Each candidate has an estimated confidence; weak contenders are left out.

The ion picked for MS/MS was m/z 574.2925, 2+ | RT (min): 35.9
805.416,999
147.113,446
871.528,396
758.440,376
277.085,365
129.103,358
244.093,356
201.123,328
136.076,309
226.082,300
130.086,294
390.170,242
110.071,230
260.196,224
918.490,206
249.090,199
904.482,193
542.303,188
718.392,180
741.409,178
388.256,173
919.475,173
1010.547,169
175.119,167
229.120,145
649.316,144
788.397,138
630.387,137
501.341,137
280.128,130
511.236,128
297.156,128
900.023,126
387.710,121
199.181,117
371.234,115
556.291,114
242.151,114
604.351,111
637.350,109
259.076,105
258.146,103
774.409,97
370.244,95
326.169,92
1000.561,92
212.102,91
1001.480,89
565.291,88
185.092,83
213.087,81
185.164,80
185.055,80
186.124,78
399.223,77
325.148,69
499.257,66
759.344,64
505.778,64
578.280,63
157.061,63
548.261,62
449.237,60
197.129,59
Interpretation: ENVSNCIQLK
ID confidence: 99%
Modifications: none
Monoisotopic mass: 1146.5703 Da
Matched intensity: 40%
Residues the ladder does not order: E1-N2
Assigned peaks:
129.103	y1-H2O
130.086	y1-NH3
147.113	y1
226.082	b2-H2O
244.093	b2
260.196	y2
325.148	b3-H2O
370.244	y3-H2O
371.234	y3-NH3
388.256	y3
501.341	y4
565.291	precursor-H2O(2+)
604.351	y5
718.392	y6
788.397	y7-NH3
805.416	y7
904.482	y8
1001.480	b9

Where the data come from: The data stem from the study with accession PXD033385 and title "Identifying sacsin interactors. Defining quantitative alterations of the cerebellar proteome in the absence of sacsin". Species listed for the study: Homo sapiens and Mus musculus. The study asks what sacsin, the protein lost in the neurodegenerative ataxia ARSACS, does in neurons. Endogenous sacsin was immunoprecipitated from SH-SY5Y cells differentiated into neurons, with SACS knockout cells as the negative control, to find its interactors. Label-free proteomics compared cerebella of 5-month-old Sacs knockout and wild-type mice (3 each, each injected twice). Experimental condition: strain: C57BL/6; material: cerebellum; genotype: wild type; extract: whole tissue lysate (8 M urea); method: Orbitrap Exploris 480. The peptides come from proteins digested with trypsin. The technique used to fragment the peptides was HCD.